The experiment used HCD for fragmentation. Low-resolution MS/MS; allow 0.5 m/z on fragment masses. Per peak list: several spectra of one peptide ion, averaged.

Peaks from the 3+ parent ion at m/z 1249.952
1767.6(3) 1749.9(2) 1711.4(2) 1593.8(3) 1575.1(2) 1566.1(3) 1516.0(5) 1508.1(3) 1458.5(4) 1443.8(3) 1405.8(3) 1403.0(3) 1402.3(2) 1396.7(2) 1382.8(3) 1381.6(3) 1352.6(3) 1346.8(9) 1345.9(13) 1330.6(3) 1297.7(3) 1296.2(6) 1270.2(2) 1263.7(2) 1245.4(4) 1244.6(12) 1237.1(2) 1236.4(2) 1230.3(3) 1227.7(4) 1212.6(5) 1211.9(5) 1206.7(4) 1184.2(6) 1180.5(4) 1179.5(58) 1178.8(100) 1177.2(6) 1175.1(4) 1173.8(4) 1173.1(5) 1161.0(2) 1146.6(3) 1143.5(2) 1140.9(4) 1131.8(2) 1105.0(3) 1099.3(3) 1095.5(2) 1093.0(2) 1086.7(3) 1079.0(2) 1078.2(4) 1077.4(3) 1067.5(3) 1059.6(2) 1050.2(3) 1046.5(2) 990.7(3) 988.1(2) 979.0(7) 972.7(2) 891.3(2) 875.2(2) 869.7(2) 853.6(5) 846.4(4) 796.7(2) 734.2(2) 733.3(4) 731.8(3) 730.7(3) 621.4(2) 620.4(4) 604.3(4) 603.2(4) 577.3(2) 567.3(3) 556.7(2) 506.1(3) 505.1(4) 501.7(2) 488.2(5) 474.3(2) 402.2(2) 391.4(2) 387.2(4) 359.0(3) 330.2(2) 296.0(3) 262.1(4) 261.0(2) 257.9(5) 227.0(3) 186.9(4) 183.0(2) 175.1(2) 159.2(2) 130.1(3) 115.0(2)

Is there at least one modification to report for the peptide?
Yes. To be listed: carbamidomethylation on C4.

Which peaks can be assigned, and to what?
130.1 [y1-NH3], 262.1 [y2], 505.1 [y4], 733.3 [y6], 734.2 [y6 M+1], 846.4 [y7], 1046.5 [y9], 1078.2 [b18 2+], 1177.2 [y20 2+], 1178.8 [y30 3+], 1184.2 [b20 2+], 1270.2 [b22 2+], 1345.9 [y23 2+], 1381.6 [y12], 1382.8 [y12 M+1], 1593.8 [y14], 1749.9 [y15]

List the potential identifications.
DVPC[+57.0215]ETDQLTHVYTLIIRPDATYSILIDNEDK - 99%

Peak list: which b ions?
b18, b20 and b22.